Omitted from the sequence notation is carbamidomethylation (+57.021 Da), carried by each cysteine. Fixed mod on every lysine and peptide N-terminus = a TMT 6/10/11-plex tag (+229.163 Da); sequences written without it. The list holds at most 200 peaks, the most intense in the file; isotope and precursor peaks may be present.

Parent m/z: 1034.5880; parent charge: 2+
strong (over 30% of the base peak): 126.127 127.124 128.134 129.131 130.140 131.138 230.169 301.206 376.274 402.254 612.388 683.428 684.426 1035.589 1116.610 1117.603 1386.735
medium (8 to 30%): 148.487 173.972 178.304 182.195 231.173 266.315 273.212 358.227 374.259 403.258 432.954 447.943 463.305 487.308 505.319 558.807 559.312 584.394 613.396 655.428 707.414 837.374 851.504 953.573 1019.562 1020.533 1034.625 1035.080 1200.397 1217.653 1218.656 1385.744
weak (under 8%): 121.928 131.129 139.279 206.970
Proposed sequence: ATPLAPATPPSQTTEK [very high]
PTMs: only the fixed ones; Molecular formula: C86[13C]8H156N20[15N]2O29; Theoretical neutral mass: 2067.1618 Da; Share of listed intensity explained: 72%; Source protein: MKIAA3011 protein (Zfp212, Q6ZPF1); Protein positions: 20-35; Protein's organism: Mus musculus; Residues the ladder does not order: P3-L4, P6-A7, P10-Q12
Peak labels: 376.274 y1, 505.319 y2, 707.414 y4, 1019.562 y7, 1116.610 y8, 558.807 y8^2, 1217.653 y9, 1385.744 y11, 301.206 b1, 402.254 b2, 612.388 b4, 683.428 b5, 487.308 y2-H2O, 273.212 a1, 374.259 a2, 584.394 a4, 655.428 a5, 230.169 cleaved tag, 126.127 reporter ion, 127.124 reporter ion, 128.134 reporter ion, 129.131 reporter ion, 130.140 reporter ion, 131.138 reporter ion, 231.173 cleaved tag 13C, 403.258 b2 13C, 559.312 y8^2 13C, 613.396 b4 13C, 1218.656 y9 13C, 1386.735 y11 13C

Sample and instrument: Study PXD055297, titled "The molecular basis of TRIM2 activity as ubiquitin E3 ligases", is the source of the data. Organisms in this study: Homo sapiens and Mus musculus. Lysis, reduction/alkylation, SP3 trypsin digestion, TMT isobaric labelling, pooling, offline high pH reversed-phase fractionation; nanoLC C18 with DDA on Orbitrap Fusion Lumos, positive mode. Conditions of this sample: method: TMT isobaric labelling, high pH reversed-phase fractionation, nanoLC-MS/MS DDA; fraction: fraction 11. Digestion was done with trypsin. Fragmentation used: HCD.